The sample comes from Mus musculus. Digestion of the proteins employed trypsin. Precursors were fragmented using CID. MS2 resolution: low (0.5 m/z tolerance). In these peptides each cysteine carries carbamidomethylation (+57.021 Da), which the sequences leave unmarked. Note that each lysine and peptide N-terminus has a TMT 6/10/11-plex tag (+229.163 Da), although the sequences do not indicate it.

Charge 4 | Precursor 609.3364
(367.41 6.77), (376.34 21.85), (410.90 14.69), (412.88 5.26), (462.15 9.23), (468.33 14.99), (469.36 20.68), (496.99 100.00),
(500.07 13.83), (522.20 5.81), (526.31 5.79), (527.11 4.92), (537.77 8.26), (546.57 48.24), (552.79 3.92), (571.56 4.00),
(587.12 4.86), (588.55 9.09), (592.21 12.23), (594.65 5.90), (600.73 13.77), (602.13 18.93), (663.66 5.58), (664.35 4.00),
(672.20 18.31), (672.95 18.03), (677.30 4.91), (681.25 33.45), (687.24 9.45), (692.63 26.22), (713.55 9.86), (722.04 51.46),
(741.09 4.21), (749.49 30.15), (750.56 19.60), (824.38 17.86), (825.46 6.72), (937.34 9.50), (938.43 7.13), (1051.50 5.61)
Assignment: DQFGFINYEVGDSKK
Probability: 0.99
PTMs: only the fixed ones
Formula: C103[13C]12H175N22[15N]3O32
Mass error: +0.7 ppm
Explained intensity: 72%
Cleavages seen: 10 of 14
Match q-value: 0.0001
Organism: Mus musculus
Neutral mass: 2433.316 Da
Fragment annotation: 367.41 y2^2 | 376.34 y1 | 410.90 y3^2 | 462.15 y8^3 | 468.33 y4^2 | 469.36 b6^2 | 496.99 y5^2 | 500.07 y9^3 | 526.31 b7^2 | 537.77 y10^3 | 546.57 y6^2 | 592.21 a3 | 672.20 b9^2 | 677.30 b4 | 692.63 y8^2 | 722.04 b10^2 | 749.49 y9^2 | 824.38 b5 | 825.46 b5 M+1 | 937.34 b6 | 938.43 b6 M+1 | 1051.50 b7